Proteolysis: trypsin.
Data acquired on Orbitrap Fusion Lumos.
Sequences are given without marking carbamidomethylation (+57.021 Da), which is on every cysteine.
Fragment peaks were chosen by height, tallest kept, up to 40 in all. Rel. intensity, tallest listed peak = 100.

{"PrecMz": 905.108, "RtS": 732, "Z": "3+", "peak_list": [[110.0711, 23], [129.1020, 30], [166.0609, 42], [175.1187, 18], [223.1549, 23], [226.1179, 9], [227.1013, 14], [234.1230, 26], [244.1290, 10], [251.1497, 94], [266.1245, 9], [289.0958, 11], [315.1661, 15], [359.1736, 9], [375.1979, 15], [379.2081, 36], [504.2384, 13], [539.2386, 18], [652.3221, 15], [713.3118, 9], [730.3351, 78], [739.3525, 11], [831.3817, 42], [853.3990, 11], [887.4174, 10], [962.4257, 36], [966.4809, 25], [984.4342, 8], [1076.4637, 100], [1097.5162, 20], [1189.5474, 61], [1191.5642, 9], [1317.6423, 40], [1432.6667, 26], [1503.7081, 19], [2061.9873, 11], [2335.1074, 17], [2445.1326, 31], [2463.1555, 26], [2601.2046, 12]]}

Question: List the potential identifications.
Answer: IHQCISINMLADKLNMTPEEAER (secure)

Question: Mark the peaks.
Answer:
110.07: imm. H
175.12: y1
223.15: a2
227.10: internal PE
244.13: internal DK
251.15: b2
266.12: internal HQ
289.10: internal QC
315.17: internal SIN
359.17: internal INM
375.20: y3
379.21: b3
504.24: y4
539.24: b4
652.32: b5
713.31: y6-NH3
730.34: y6
739.35: b6
831.38: y7
962.43: y8
966.48: b8
1076.46: y9
1097.52: b9
1189.55: y10
1317.64: y11
1432.67: y12
1503.71: y13
2061.99: y18
2335.11: y20
2445.13: y21-H2O
2463.16: y21

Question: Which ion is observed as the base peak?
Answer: m/z 1076.4637 is assigned as y9, that is, the last 9 residues (NMTPEEAER), charge 1+.

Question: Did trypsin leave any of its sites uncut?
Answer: The count is 1, after K13.

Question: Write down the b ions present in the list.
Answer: b2, b3, b4, b5, b6, b8 and b9.